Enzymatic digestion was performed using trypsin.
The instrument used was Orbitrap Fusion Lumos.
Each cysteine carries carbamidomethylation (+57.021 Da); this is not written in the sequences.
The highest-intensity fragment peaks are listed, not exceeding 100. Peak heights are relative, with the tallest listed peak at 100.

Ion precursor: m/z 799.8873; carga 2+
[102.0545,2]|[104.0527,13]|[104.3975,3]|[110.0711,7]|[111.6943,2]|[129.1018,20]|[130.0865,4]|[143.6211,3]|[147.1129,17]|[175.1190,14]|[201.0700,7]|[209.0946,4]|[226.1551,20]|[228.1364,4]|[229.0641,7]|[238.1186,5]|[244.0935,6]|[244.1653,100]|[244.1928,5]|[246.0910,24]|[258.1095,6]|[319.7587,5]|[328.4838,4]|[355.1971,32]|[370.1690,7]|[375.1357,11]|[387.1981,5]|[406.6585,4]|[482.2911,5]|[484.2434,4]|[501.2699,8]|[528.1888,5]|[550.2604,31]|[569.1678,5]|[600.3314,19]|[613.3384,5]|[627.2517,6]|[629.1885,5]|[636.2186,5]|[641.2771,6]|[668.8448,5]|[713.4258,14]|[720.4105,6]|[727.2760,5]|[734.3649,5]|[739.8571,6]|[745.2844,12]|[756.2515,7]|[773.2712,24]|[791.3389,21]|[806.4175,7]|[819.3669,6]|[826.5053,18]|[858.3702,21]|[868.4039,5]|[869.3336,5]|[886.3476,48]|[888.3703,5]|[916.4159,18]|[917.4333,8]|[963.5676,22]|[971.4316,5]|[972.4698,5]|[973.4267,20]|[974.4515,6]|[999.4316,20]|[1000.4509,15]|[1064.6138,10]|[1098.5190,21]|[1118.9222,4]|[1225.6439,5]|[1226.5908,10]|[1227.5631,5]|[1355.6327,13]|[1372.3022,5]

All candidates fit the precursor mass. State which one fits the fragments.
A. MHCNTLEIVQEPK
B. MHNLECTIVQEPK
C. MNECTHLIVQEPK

MNECTHLIVQEPK, listed as C. Matched fragment ions of the b and y series: 10 for A, 10 for B and 18 for C.

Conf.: near certain
Explained peaks:
imm. E	102.0545
imm. M	104.0527
imm. H	110.0711
y1-18	129.1018
y1-17	130.0865
y1	147.1129
y2-18	226.1551
internal-VQ	228.1364
b2-17	229.0641
internal-NE	244.0935
y2	244.1653
b2	246.0910
internal-QE	258.1095
y3-18	355.1971
b3	375.1357
y8^2	482.2911
y4-17	484.2434
y4	501.2699
internal-ECTH	528.1888
y5	600.3314
b5	636.2186
y11-17^2	668.8448
y6	713.4258
y12^2	734.3649
b6-17	756.2515
b6	773.2712
y7	826.5053
b7-17	869.3336
b7	886.3476
y8	963.5676
b8	999.4316
y9	1064.6138
b9	1098.5190
b11	1355.6327